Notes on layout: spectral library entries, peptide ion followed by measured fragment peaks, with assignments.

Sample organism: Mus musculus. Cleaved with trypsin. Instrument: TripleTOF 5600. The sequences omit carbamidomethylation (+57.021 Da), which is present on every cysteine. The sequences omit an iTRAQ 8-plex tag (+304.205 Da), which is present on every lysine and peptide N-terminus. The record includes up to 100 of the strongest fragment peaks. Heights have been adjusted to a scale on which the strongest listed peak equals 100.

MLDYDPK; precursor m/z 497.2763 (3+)
110.07 9
112.08 8
134.99 7
136.07 47 imm. Y
139.09 7
141.10 15
143.10 22
143.11 11
145.10 17
145.11 15
147.11 21
154.05 10
158.08 32
160.09 100
161.11 7
162.09 36
163.11 11
166.10 16
171.06 13
172.11 8
175.12 8
199.10 8
201.18 63
203.18 24
205.19 11
215.12 8
219.19 31
221.19 13
221.20 11
223.20 7
251.10 13
279.09 7
304.22 8
305.21 15
305.21 25 whole tag
317.20 23
319.19 6
321.19 4
323.22 10
328.18 7
334.19 5
362.23 9
376.24 7
392.24 9
404.28 13
406.26 5
408.25 12 a1
419.25 9
420.25 5
421.26 7
434.25 7
435.26 5
436.25 43 b1
439.20 5
440.28 9
441.22 7
449.27 4
450.31 6
451.31 65 y1
457.20 4
460.21 8
461.30 7
472.18 5
477.31 4
480.24 5
502.35 4
508.34 5
519.32 5
538.33 5
538.36 6
539.35 4
547.31 8
547.35 4
548.36 57 y2
548.39 5
549.34 9 b2
552.36 7
562.34 4
564.29 5
564.40 5
565.30 9
579.35 5
580.36 6
597.36 4
607.34 10
636.33 7
646.38 6 y3-NH3
660.38 4
664.36 31 b3
664.39 5
677.38 7
678.36 5
679.43 7
705.39 6
707.36 7
710.39 4
749.36 7
789.43 4
878.42 5
942.45 6 b5
Confidence: good

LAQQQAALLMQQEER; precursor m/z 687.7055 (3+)
112.09 5
136.08 8
141.10 16
143.10 11
145.11 8
147.11 18
155.08 5
157.10 7
158.09 12 y1-NH3
160.09 13
160.10 7
162.09 5
167.08 12
169.13 6
175.12 34 y1
183.08 5
185.09 9
200.10 6
201.18 21
203.18 9
212.10 5
219.19 6
229.13 6
240.10 14
255.08 6
257.12 5
280.17 7
299.12 5
304.16 5 y2
304.22 8
305.21 15 whole tag
305.22 8
311.14 8
327.11 21
328.16 5
367.20 5
376.29 7
385.20 5
390.30 7 a1
403.28 8
404.27 100
404.31 8
418.29 40 b1
418.32 6
420.24 6
426.17 7
433.19 6
437.26 7
439.20 5
441.21 5
476.23 10
477.24 11
489.34 21 b2
506.36 5
517.31 12
544.24 6 y4-NH3
561.26 6 y4
586.44 7
588.34 15
589.38 5
595.34 5
614.42 34
616.40 6
617.39 21 b3
671.31 6 y5-H2O
689.32 11 y5
689.34 6
699.37 7
716.41 16
745.45 10 b4
772.42 6
798.39 6
799.44 11
820.36 29 y6
854.39 7
873.52 6 b5
882.46 6
897.51 7
900.48 11
916.42 5 y7-NH3
933.45 16 y7
933.47 6
944.53 6
944.55 8 b6
955.41 8
955.45 6
979.53 6
997.55 28
997.60 5
1046.52 7 y8
1046.55 9
1061.54 11
1067.54 12
1068.52 17
1084.59 15
1117.57 8 y9
1188.60 6 y10
1232.63 8
1372.71 24
1381.75 6
Confidence: firm

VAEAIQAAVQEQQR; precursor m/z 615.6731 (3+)
101.07 6 imm. Q
110.07 19
141.09 9
143.10 10
145.11 7
147.11 6
155.08 4
157.10 4
157.14 4
158.08 7
159.08 5
159.10 4
160.09 10
162.10 5
172.11 4
175.12 24 y1
199.07 4
201.09 4
201.19 11
203.18 6
212.11 5
213.09 5
219.19 9
221.19 7
240.10 8
241.08 6
242.15 5 internal-AAV
251.15 4
252.16 4
255.09 8
257.09 4
257.13 5
269.16 10
271.14 5
272.18 5
303.17 5
304.23 6
305.21 18 whole tag
351.13 6
353.19 4
362.23 4
368.16 4
373.17 5
376.28 4 a1
376.30 4
380.16 4
390.30 6
404.28 35 b1
418.29 22
431.22 4
431.24 9
451.31 5
452.25 6
475.32 16 b2
487.30 5
487.32 6
503.34 4
505.32 9
516.30 8
560.28 14 y4
576.35 6
603.36 4
604.36 72 b3
618.36 6
629.38 4
637.37 6
645.37 4
647.40 11 a4
671.30 10 y5-NH3
671.32 6
675.38 100
675.40 4 b4
675.41 31
687.37 4
688.33 17 y5
689.35 9
751.43 4
757.46 5
787.40 15 y6
787.43 6
788.39 5
788.48 24 b5
789.46 5
806.45 7
813.42 4
848.44 6
849.44 9
858.44 25 y7
912.45 4 y8-NH3
916.53 10 b6
917.56 4
929.46 16 y8
929.50 8
930.49 12
962.54 5
987.57 5 b7
1040.51 6 y9-NH3
1057.53 13 y9
1058.51 4
1058.58 5
Confidence: firm

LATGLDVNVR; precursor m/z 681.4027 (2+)
136.08 14
141.09 7
141.10 10
143.10 9
145.11 11
147.11 14
157.10 9
158.09 14 y1-NH3
159.10 9
160.09 45
162.09 18
163.10 12
166.10 10
171.06 12
175.12 37 y1
201.18 31
203.19 12
205.20 8
214.12 8
219.19 18
221.20 9
304.23 7
305.21 22
305.22 10
323.22 8
345.22 10
371.21 7 y3-NH3
376.24 8
387.18 6 internal-TGLD
390.30 9 a1
392.24 8
404.28 7
418.30 43 b1
419.24 7
419.28 6
420.24 9
434.26 21
436.23 9
484.23 8
487.30 45 y4
489.33 10 b2
547.32 11
574.30 9
590.38 7 b3
602.32 10 y5
647.39 7 b4
651.34 7
660.42 8
671.38 6
672.40 16 prec-H2O^2+
699.40 9
715.40 8 y6
731.36 8
760.50 7 b5
772.43 20 y7
780.37 10
780.40 7
816.42 8
860.51 6
873.48 35 y8
875.50 14 b6
875.53 15
879.44 7
879.47 8
927.55 18
929.51 9
929.54 6
941.53 13
942.59 12
944.37 6
944.50 24
944.53 36 y9
944.56 9
954.50 6
959.48 12
1018.52 7
1041.59 7
1057.44 15
1057.54 7
1057.60 100
1057.63 20
1058.51 16
1058.56 28
1088.63 7 b8
1139.60 8
1142.61 19
1143.59 8
1198.64 7
1202.65 8
1215.70 11
1216.64 7
1217.69 17
1218.64 9
1219.66 6
1219.72 16
1220.62 7
1221.67 7
1245.64 16
1344.76 13
1361.66 25
Confidence: firm

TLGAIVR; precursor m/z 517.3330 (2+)
112.09 3 imm. R-NH3
130.10 3
141.09 6
143.10 5
143.11 4
145.11 7
147.11 4
158.08 5
158.09 10 y1-NH3
160.09 36
161.11 5
162.09 13
163.10 5
163.11 3
166.10 3
175.12 46 y1
189.11 3
201.18 21
203.18 7
213.16 3
214.15 3
219.19 9
221.20 4
229.18 4
231.12 3
242.15 7 internal-LGA
257.16 13 y2-NH3
274.18 7 y2
317.20 6
341.22 3 internal-GAIV
343.20 10
355.24 3 internal-LGAI
362.22 9
362.24 7
387.27 4 y3
388.23 3
388.25 14
403.27 6
406.24 3
406.25 4
406.27 5
429.21 3
438.26 3
447.32 3
456.27 4
458.31 3 y4
475.32 8
495.32 4
501.31 3
503.30 3
506.31 3
515.33 13 y5
519.33 3
525.31 3
534.31 11
576.35 6
576.38 9 b3
611.39 6 y6-NH3
619.40 7 a4
622.36 7
628.38 4
628.41 23 y6
632.35 9
647.39 15
647.41 14 b4
685.42 4
685.45 5
712.44 3
729.46 100
730.49 3
731.40 5
731.42 16
737.39 3
760.48 15 b5
760.50 7
771.45 6
811.46 3
815.45 4
815.49 7
816.43 3
859.55 9 b6
869.52 4
869.55 4
871.53 5
871.55 5
871.57 5
873.57 3
885.56 6
887.56 16
887.59 5
888.54 3
889.52 8
889.56 29
889.59 10
891.54 8
891.57 9
893.56 6
893.60 5
894.52 3
1015.65 16
Confidence: firm